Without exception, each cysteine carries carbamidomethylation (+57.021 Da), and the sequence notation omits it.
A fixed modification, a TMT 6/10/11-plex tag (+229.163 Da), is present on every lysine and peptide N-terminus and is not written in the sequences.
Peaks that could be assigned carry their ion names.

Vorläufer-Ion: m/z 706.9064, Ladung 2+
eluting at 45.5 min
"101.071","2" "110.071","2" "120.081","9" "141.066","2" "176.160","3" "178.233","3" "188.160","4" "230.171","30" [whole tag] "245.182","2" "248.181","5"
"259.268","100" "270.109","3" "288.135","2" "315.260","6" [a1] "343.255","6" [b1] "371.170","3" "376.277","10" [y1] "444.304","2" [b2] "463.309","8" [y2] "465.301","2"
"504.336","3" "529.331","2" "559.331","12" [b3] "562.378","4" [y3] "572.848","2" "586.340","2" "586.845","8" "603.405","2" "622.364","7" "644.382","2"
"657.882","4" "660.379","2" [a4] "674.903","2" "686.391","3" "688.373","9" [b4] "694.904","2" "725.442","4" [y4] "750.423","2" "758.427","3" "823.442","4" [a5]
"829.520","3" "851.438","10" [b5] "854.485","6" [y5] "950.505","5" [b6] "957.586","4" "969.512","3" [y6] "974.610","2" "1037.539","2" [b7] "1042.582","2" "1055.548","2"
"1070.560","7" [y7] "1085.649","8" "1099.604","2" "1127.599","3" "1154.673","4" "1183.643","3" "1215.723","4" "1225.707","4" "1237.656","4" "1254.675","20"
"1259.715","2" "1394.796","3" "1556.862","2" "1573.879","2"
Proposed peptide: LTDEYVSK
Chance of being right: 0.99
Mods: only the fixed ones; Elemental formula: C58[13C]8H107N11[15N]2O20; Calculated monoisotopic mass: 1411.7964 Da; Precursor error: +1.3 ppm; Share of listed intensity explained: 33%; Bonds covered: 7 of 7; Protein: Ribosome-recycling factor (frr, P81101); Organism: Bacillus subtilis; Neutral mass: 1411.798 Da

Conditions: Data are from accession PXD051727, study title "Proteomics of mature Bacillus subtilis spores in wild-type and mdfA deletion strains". The sample is from Bacillus subtilis PY79. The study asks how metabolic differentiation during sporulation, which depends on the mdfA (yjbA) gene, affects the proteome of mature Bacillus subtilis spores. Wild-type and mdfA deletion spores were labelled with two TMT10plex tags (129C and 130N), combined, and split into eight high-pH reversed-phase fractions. Sample conditions: strain: PY79; material: mature spores; extract: high pH reversed-phase peptide fraction; fraction: 4. The peptides come from proteins digested with trypsin. Tandem mass spectra were obtained on Orbitrap Fusion.